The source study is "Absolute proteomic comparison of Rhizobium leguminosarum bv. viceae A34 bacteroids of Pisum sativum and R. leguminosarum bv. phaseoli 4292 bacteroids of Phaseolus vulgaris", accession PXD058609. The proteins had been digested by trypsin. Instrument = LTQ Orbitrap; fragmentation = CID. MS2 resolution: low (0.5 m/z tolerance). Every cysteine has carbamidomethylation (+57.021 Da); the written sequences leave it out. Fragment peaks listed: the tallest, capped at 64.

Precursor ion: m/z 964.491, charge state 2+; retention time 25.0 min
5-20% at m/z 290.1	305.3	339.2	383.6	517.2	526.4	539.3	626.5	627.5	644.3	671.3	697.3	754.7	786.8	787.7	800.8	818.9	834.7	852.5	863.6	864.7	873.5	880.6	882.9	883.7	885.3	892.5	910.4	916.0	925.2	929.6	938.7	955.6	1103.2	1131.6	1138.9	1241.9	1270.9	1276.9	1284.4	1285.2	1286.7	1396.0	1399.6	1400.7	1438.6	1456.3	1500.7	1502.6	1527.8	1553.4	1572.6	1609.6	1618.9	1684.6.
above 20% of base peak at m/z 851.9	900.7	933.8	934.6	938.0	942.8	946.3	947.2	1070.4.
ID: KPMATDTTTTGSTTTGTKK
P(correct): 90%
Also possible: none
PTMs: none; Chemical formula: C78H138N22O32S; Monoisotopic mass: 1926.9568 Da; Intensity explained: 28%; Bonds covered: 7 of 18; Measured neutral mass: 1926.967 Da
What each peak is:
880.6	y9
1399.6	y14
1500.7	y15 +T
851.9	y17(2+) +MA
900.7	y18(2+) +P
644.3	b6
947.2	b9 +TTT
517.2	y5-17
339.2	b3-18
626.5	b6-18
955.6	prec-18(2+)